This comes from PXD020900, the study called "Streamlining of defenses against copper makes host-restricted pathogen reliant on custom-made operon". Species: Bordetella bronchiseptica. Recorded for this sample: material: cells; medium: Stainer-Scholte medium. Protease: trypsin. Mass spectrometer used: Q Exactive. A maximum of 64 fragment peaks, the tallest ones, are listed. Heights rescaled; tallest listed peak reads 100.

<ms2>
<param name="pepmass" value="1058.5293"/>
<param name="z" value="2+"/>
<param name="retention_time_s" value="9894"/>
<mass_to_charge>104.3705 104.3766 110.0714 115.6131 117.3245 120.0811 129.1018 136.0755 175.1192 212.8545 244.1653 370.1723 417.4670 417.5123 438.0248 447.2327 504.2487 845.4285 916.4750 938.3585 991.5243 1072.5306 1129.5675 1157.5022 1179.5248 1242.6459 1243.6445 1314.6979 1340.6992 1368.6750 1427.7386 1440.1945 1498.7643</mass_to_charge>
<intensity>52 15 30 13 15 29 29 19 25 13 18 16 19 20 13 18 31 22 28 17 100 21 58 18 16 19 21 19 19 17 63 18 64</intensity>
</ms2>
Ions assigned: y1 (175.1192) | b5-H2O (370.1723) | y5 (447.2327) | y6 (504.2487) | y10 (845.4285) | y11 (916.4750) | y13 (1072.5306) | y14 (1129.5675) | y15 (1242.6459) | y15+i (1243.6445) | y18 (1427.7386) | y19 (1498.7643)
Assignment: SSGVGMVAGGALGGVAGNAVGGGTGR, probability 90%
Modified residues: none
Elemental formula: C85H146N30O31S
Calculated mass: 2115.0491 Da
Precursor mass error: -2.4 ppm
Matched intensity: 43%
Bonds covered: 10 of 25
Source protein: Outer membrane lipoprotein pcp (L490_4208, A0ABR4RHW6)
Protein's organism: Bordetella bronchiseptica